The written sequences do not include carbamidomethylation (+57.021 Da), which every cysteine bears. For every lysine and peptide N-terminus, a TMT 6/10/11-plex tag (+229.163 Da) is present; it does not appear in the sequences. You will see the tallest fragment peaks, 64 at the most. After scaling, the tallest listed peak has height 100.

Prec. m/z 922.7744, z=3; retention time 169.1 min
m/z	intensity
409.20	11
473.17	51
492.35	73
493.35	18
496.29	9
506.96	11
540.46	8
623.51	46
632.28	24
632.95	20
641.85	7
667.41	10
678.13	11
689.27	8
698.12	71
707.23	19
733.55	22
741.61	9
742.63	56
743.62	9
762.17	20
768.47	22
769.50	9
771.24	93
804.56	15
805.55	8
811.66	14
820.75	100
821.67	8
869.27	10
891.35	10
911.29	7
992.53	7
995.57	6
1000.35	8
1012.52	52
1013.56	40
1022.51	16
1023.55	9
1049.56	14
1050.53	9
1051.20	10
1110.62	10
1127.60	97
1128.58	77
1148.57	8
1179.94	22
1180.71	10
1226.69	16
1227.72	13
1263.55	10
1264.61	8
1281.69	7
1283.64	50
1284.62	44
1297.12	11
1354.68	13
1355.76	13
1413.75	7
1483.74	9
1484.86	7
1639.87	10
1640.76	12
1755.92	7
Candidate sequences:
#1 YVPGSASMGTTMAGVDPFTGNSAYR: very high
PTMs: only the fixed ones; Chemical formula: C117[13C]4H185N30[15N]O39S2; Theoretical neutral mass: 2765.2992 Da; Precursor mass error: +0.8 ppm; Share of listed intensity explained: 79%; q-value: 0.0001; Protein's organism: Homo sapiens; Measured neutral mass: 2765.301 Da
Marked peaks: 409.20 (y3); 492.35 (b2); 493.35 (b2+i); 496.29 (y4); 506.96 (y9^2); 540.46 (b9^2); 667.41 (y6); 678.13 (y13^2); 698.12 (b12-H2O^2); 707.23 (b12^2); 733.55 (b5 or b13-H2O^2); 742.63 (b13^2); 762.17 (b14-H2O^2); 768.47 (y7); 769.50 (y7+i); 771.24 (b14^2); 804.56 (b6); 805.55 (b6+i); 811.66 (b15-H2O^2); 820.75 (b15^2); 869.27 (b16-H2O^2); 995.57 (y9-NH3); 1000.35 (b18^2); 1012.52 (y9); 1013.56 (y9+i); 1022.51 (b8); 1023.55 (b8+i); 1110.62 (y10-NH3); 1127.60 (y10); 1128.58 (y10+i); 1179.94 (b22^2); 1226.69 (y11); 1227.72 (y11+i); 1281.69 (b11); 1283.64 (y12); 1284.62 (y12+i); 1354.68 (y13); 1355.76 (y13+i); 1483.74 (b13); 1484.86 (b13+i); 1639.87 (b15); 1640.76 (b15+i)

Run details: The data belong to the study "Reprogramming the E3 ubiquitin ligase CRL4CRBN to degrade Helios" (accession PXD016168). Sample organism: Homo sapiens. Conditions of this sample: run type: fraction series; strain: Jurkat; material: cells; health: T-cell acute lymphoblastic leukemia cell line; time: 4 hours; tmt channels: vehicle (DMSO) x3, ALV1 1 µM, ALV2 1 µM; fraction: 14. Proteolytic enzyme: trypsin. The fragmentation method was CID, and the measurements were made on Orbitrap Fusion Lumos. Expect fragment mass errors of up to 0.5 m/z.